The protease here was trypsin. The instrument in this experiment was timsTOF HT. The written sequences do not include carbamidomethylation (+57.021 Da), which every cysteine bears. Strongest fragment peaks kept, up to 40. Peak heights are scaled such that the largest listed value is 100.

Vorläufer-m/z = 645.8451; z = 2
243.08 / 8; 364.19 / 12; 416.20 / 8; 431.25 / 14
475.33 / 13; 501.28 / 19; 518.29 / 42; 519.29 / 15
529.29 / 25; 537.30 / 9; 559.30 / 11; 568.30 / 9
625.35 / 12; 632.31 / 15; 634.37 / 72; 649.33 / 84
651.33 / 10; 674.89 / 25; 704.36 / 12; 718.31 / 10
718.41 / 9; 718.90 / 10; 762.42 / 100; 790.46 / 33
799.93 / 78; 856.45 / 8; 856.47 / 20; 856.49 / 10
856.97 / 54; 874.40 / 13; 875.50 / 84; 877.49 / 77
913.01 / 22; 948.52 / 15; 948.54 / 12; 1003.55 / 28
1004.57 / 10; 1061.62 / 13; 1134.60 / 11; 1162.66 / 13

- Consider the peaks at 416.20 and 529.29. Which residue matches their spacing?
  The match is leucine or isoleucine (L/I): gap 113.09, residue mass 113.08.

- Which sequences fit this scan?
  GVMQLIMSGNLK (99%)

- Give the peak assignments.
  416.20 [b4]; 501.28 [a5]; 518.29 [y5]; 529.29 [b5]; 632.31 [y6-NH3]; 649.33 [y6]; 762.42 [y7]; 875.50 [y8]; 1003.55 [y9]; 1134.60 [y10]